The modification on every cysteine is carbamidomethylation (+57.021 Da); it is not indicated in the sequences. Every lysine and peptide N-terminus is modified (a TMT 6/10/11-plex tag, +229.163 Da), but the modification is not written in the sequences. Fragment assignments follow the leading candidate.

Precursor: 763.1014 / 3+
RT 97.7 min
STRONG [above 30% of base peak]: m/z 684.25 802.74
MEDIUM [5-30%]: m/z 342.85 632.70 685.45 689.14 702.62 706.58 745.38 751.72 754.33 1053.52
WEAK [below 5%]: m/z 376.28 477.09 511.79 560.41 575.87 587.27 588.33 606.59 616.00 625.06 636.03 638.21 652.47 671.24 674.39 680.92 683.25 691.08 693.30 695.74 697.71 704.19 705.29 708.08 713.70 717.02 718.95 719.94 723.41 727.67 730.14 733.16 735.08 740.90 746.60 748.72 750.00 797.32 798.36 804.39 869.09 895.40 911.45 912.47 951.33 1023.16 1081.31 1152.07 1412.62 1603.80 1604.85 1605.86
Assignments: 376.28 -> y1+ | 587.27 -> y3+ | 684.25 -> y4+ | 342.85 -> y4++ | 911.45 -> y6+ | 575.87 -> b8++ | 632.70 -> b9++ | 689.14 -> b10++ | 802.74 -> b12++ | 588.33 -> y3+ isotope | 685.45 -> y4+ isotope
Interpretation: FNVETMAQLLNIPPNK, probability 90%
Mods: only the fixed ones
Chemical formula: C98[13C]8H173N23[15N]2O28S
Bond coverage: 6 of 15
Precursor neutral mass: 2286.282 Da

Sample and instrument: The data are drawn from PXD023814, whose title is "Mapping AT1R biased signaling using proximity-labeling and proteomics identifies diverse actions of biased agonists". Species sampled: Homo sapiens. Sample conditions: material: cells (streptavidin-enriched proximity-labeled proteins); genotype: doxycycline-inducible AT1R-APEX overexpression; extract: biotin-streptavidin enrichment; method: TMT multiplexed labeling, Orbitrap. Protease: trypsin. Peptides were fragmented with CID. Low-resolution MS/MS; allow 0.5 m/z on fragment masses.